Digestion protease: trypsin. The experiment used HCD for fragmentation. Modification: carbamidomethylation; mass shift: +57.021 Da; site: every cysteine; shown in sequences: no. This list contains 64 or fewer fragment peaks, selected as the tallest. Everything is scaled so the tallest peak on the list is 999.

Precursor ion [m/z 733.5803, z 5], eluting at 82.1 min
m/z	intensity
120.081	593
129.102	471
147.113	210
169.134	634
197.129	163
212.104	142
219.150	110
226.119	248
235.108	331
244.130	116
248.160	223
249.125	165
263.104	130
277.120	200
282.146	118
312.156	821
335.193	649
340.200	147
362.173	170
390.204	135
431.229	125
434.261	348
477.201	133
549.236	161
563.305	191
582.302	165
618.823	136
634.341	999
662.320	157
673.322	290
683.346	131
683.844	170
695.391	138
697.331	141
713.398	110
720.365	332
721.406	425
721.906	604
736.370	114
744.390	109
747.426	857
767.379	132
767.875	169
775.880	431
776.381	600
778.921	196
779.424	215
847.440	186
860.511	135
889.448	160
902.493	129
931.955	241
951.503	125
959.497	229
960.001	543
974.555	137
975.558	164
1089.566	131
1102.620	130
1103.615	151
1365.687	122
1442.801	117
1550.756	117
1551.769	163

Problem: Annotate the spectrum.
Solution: 147.113 = y1 +K; 248.160 = y2 +T; 335.193 = y3 +S; 434.261 = y4 +V; 563.305 = y5 +E; 634.341 = y6 +A; 747.426 = y7 +I; 860.511 = y8 +L; 974.555 = y9 +N; 1102.620 = y10 +Q; 721.406 = y13++ +PNK; 778.921 = y14++ +D; 959.497 = y17++ +DFV; 244.130 = b2 +DK; 549.236 = b5 +GTM[Oxidation]; 662.320 = b6 +L; 847.440 = b8 +GK; 1089.566 = b10 +IE; 618.823 = b11++ +F; 1365.687 = b12 +E; 683.346 = b12++; 1550.756 = b14 +GQ; 775.880 = b14++; 129.102 = y1-H2O; 226.119 = b2-H2O; 169.134 = int. PV-CO; 197.129 = int. PV; 212.104 = int. PN; 235.108 = int. DF-CO; 249.125 = int. EF-CO; 263.104 = int. DF; 277.120 = int. EF; 312.156 = int. PVD; 340.200 = int. PNK; 362.173 = int. TM[Oxidation]L; 390.204 = int. IEF; 477.201 = int. DFVD; 582.302 = int. PNKQN; 673.322 = int. PVDFVD; 695.391 = int. PNKQNL; 120.081 = imm. F; 683.844 = b12++ M+1; 721.906 = y13++ M+1; 776.381 = b14++ M+1; 779.424 = y14++ M+1; 975.558 = y9 M+1; 1103.615 = y10 M+1; 1551.769 = b14 M+1

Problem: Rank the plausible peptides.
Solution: DKGTM[Oxidation]LGKIEFEGQPVDFVDPNKQNLIAEVSTK (very strong, 99%)

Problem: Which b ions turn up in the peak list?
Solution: b2, b5, b6, b8, b10, b11, b12 and b14.

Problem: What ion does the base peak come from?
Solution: m/z 634.341 represents y6, namely the last 6 residues (AEVSTK), charge 1+.

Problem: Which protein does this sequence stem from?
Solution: Carbamoyl-phosphate synthase [ammonia], mitochondrial (CPS1, P31327), residues 175 to 207.